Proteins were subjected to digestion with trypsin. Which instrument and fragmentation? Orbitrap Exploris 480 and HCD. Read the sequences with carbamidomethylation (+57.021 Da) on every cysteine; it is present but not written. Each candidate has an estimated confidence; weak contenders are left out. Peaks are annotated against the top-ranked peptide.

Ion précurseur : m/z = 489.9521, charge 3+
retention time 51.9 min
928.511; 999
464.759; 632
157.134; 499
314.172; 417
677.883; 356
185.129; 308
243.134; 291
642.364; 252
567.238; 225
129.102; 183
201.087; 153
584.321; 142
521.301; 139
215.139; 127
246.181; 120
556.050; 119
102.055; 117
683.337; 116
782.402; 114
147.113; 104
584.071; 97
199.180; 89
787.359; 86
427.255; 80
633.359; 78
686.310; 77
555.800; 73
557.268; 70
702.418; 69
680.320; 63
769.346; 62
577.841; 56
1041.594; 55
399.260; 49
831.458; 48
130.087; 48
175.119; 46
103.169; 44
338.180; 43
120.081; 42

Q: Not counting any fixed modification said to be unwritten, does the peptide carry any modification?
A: No, none.

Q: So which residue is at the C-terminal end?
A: R = arginine.

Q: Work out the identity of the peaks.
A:
m/z 175.119: y1
m/z 928.511: y7
m/z 464.759: y7²⁺
m/z 1041.594: y8
m/z 521.301: y8²⁺
m/z 577.841: y9²⁺
m/z 642.364: y10²⁺
m/z 677.883: y11²⁺
m/z 185.129: b2
m/z 314.172: b3
m/z 427.255: b4
m/z 633.359: y10-H2O²⁺
m/z 157.134: a2
m/z 399.260: a4
m/z 201.087: AE internal
m/z 215.139: EI-CO internal
m/z 243.134: EI internal
m/z 102.055: imm(E)

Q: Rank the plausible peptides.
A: LAEIINRICLPR, 99%

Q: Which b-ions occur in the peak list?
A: b2, b3 and b4.

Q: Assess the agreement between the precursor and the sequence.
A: The m/z should be 489.9537 in theory, so the error is -3.2 ppm.